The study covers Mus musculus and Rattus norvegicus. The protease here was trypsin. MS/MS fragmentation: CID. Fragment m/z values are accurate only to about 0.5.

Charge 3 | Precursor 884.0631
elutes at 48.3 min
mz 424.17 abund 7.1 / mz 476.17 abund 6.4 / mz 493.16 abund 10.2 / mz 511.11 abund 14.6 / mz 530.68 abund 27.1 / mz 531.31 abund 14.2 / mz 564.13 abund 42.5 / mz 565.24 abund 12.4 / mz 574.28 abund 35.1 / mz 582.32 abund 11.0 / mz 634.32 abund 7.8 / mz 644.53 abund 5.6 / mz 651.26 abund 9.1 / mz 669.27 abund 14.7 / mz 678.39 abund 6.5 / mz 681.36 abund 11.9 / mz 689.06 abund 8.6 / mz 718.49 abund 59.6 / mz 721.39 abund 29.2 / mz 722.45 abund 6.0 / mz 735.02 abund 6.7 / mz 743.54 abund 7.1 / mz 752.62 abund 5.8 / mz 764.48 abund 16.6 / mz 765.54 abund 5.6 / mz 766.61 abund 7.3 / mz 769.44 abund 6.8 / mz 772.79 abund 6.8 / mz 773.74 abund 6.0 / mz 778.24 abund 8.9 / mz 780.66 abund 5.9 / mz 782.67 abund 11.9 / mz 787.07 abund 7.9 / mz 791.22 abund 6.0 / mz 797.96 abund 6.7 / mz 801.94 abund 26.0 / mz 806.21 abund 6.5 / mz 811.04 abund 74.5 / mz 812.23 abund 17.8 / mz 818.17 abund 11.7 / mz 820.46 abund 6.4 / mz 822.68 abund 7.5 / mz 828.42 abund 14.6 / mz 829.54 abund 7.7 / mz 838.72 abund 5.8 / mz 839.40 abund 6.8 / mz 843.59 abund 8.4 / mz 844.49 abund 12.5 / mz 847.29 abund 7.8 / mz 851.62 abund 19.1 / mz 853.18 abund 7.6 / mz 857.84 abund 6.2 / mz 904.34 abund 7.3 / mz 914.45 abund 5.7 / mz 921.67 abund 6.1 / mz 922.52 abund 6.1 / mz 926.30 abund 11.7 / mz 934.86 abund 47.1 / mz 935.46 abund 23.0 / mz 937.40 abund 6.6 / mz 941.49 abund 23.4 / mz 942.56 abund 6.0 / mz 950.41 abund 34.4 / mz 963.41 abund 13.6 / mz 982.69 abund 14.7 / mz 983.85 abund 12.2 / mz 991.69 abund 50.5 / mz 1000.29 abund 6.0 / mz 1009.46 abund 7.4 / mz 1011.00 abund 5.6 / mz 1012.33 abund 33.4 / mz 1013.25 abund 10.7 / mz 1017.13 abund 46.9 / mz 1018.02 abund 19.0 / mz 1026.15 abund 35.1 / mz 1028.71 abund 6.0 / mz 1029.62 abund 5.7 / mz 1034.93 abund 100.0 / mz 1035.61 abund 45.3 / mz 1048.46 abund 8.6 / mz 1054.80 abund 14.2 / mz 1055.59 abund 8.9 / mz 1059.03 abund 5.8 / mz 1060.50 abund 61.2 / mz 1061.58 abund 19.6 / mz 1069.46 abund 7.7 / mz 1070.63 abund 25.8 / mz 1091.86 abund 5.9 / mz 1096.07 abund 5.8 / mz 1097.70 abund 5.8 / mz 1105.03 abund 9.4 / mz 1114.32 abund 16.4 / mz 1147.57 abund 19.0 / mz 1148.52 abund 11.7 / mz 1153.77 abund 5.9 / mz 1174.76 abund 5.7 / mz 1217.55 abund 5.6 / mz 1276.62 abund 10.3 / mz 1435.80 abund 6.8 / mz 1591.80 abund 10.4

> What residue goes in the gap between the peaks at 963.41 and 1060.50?
Gap of 97.09 observed, consistent with residue mass 97.05 for proline (P).

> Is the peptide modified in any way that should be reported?
Yes, report cyclisation to pyroglutamate on the N-terminus and carbamidomethylation on C22.

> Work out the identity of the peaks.
y5 at 634.32, y6 +S at 721.39, y9 +GGQ at 963.41, y10 +P at 1060.50, y11 +S at 1147.57, y11^2+ at 574.28, y12 +E at 1276.62, y15^2+ +EGT at 782.67, y16^2+ +G at 811.04, y18^2+ +TF at 934.86, y19^2+ +L at 991.69, y20^2+ +S at 1034.93, y21^2+ +A at 1070.63, y22^2+ +S at 1114.32, b4 at 424.17, b5 +S at 511.11, b6 +A at 582.32, b7 +S at 669.27, b15^2+ at 752.62, b17^2+ +SP at 844.49, y16-H2O^2+ at 801.94, y19-H2O^2+ at 982.69, y20-H2O^2+ at 1026.15, y22-H2O^2+ at 1105.03, b5-H2O at 493.16, b7-H2O at 651.26, b8-H2O at 764.48, b11-H2O at 1069.46, y6 M+1 at 722.45, b8-H2O M+1 at 765.54, y10 M+1 at 1061.58, y11 M+1 at 1148.52

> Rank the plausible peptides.
(pyro)-QSPQSASLTFGEGTESPGGQSC(cam)QQAK
Assignment confidence: confident, 99%
Competing matches: -

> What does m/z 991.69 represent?
It is y19^2+ at m/z 991.69: the last 19 residues (LTFGEGTESPGGQSCQQAK), charge 2+.

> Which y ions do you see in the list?
y5, y6, y9, y10, y11, y12, y15, y16, y18, y19, y20, y21 and y22.

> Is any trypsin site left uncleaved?
No missed sites.